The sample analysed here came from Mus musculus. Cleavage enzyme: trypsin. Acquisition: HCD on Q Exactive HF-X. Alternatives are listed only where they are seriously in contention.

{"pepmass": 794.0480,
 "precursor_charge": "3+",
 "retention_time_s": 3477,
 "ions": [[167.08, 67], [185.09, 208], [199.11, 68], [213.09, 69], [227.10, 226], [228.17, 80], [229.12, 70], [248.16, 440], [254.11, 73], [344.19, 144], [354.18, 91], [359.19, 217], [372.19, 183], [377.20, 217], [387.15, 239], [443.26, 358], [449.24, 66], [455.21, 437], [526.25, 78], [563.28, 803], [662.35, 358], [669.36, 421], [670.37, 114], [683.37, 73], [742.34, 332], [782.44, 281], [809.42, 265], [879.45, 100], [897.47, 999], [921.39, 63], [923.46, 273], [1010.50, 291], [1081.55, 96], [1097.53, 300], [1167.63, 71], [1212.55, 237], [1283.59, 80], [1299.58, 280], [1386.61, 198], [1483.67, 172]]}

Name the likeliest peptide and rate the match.
VKGSAPEIDPSSDSSNFVWETK
Assignment confidence: 99%

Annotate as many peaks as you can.
167.08	internal PS-H2O
185.09	internal PS
199.11	internal PE-CO
213.09	internal DP
227.10	internal PE
228.17	b2
229.12	internal ID
248.16	y2
344.19	internal KGSA
359.19	y3-H2O
377.20	y3
387.15	internal DPSS
443.26	b5
449.24	b9++
455.21	internal PEID
563.28	y4
662.35	y5
669.36	b7
742.34	y13++
782.44	b8
809.42	y6
879.45	b9-H2O
897.47	b9
923.46	y7
1010.50	y8
1081.55	b11
1097.53	y9
1212.55	y10
1299.58	y11
1386.61	y12
1483.67	y13

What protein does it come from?
Inactive histone-lysine N-methyltransferase 2E (Kmt2e, Q3UG20), residues 255 to 276.